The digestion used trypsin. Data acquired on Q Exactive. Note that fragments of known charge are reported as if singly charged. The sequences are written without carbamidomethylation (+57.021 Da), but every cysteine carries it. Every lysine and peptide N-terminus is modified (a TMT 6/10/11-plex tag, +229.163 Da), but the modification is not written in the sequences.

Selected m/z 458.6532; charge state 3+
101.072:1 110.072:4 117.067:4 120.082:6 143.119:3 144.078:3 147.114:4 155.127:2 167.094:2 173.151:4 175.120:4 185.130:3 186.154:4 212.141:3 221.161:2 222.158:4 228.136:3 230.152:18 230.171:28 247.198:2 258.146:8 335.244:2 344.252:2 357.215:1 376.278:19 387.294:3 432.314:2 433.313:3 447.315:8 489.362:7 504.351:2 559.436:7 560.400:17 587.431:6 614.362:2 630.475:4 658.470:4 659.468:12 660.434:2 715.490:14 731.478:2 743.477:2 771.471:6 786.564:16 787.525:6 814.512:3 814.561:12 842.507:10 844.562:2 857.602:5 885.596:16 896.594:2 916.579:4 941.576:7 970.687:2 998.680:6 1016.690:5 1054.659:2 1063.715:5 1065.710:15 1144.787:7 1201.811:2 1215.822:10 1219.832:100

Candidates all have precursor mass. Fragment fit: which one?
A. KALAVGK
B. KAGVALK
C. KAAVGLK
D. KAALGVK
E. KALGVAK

Choice B, KAGVALK.

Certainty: 99%
Peak labels: y1 +K = 376.278; y2 +L = 489.362; y3 +A = 560.400; y4 +V = 659.468; y6 +AG = 787.525; b1 +K = 587.431; b2 +A = 658.470; b3 +G = 715.490; b4 +V = 814.561; b5 +A = 885.596; b6 +L = 998.680; a1 = 559.436; a2 = 630.475; a4 = 786.564; a5 = 857.602; a6 = 970.687; internal AGV = 228.136; intact tag = 230.171